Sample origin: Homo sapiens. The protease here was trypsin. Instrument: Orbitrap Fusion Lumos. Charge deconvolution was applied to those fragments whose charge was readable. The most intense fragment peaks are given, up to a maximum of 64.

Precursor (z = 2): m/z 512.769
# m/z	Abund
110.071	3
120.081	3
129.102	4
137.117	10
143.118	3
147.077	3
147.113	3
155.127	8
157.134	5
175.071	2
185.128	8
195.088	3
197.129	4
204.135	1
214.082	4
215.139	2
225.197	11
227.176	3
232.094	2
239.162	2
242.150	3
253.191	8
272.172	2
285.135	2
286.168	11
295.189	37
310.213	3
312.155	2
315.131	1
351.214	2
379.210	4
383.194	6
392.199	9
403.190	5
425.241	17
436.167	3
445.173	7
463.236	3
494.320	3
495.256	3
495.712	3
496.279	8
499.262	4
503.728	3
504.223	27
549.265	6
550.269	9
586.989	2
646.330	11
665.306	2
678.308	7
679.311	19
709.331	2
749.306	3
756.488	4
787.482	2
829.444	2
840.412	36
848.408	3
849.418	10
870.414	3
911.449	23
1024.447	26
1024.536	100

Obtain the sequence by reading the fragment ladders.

The precursor's neutral mass is 1023.523 Da, given m/z 512.769 and charge 2+.

From a start of water plus a proton (19.018), the y ions read from the C-terminal end:
y1 155.127: +136.109 = K(+8.01)
y? 499.262: +344.135 = a stretch that the mass alone does not identify
y? 646.330: +147.068 = F
y? 840.412: +194.082 = a gap (could be G + H, in either order)
y? 911.449: +71.037 = A
Subtracting the last y ion from MH+: 113.08 = L/I

b-ion ladder, read starting at the N-terminus, from a single proton (1.007):
b2 185.128: +184.121 = a gap (could be A + L/I, in either order)
b3 242.150: +57.022 = G
b4 379.210: +137.060 = H
b? 870.414: +491.204 = a stretch that the mass alone does not identify
From the last b ion up to MH+ less water: 136.11 = K(+8.01)

That gives LAGHF[gap 344.135]K[Label:13C(6)15N(2)]; these steps do not settle the rest. Leu and Ile weigh the same, so both are written L.

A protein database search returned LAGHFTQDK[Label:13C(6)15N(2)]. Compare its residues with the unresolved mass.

344.135 = TQD (calculated 344.133)
Whole peptide: calculated 1023.523 Da, measured 1023.523.

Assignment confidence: near certain, 99%
Ion assignments:
1024.536,precursor
840.412,y7
911.449,y8
646.330,y5
137.117,y1-H2O
392.199,y6 2+
185.128,b2
155.127,y1
383.194,y6-H2O 2+
157.134,a2
499.262,y4
379.210,b4
110.071,immonium H
242.150,b3
870.414,b8
120.081,immonium F
351.214,a4